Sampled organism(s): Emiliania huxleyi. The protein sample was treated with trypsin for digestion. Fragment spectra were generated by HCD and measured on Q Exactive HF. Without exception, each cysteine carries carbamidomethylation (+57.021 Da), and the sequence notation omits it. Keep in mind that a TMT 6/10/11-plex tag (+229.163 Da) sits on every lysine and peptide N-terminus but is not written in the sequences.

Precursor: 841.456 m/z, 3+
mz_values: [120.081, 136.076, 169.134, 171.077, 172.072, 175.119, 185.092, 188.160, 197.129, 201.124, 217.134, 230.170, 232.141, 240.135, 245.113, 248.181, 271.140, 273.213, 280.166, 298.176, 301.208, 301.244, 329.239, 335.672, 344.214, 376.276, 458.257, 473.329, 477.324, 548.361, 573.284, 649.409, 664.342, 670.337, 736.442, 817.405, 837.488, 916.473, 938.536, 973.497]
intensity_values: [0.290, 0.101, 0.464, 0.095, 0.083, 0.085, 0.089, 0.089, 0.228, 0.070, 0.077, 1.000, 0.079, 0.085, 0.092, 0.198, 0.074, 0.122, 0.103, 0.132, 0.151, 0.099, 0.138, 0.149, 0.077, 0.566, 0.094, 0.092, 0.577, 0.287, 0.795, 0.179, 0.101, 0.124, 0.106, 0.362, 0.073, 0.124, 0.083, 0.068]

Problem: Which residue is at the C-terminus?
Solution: Lysine [K].

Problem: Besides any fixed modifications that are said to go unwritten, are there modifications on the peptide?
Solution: Modifications to report: none.

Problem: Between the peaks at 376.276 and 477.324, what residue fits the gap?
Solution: Measured gap 101.048 versus residue mass 101.048: a match to threonine (T).

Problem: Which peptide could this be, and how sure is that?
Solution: NNDPFVGNLSTPVTTSTATK
Confidence: high

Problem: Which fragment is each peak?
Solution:
* 120.081 = immonium F
* 169.134 = int. PV-CO
* 172.072 = int. GN
* 197.129 = int. PV
* 201.124 = int. LS
* 230.170 = cleaved tag
* 271.140 = int. VGN
* 280.166 = int. TPV-H2O
* 298.176 = int. TPV
* 344.214 = b1
* 376.276 = y1
* 458.257 = b2
* 477.324 = y2
* 548.361 = y3
* 573.284 = b3
* 649.409 = y4
* 670.337 = b4
* 736.442 = y5
* 817.405 = b5
* 837.488 = y6
* 916.473 = b6
* 938.536 = y7
* 973.497 = b7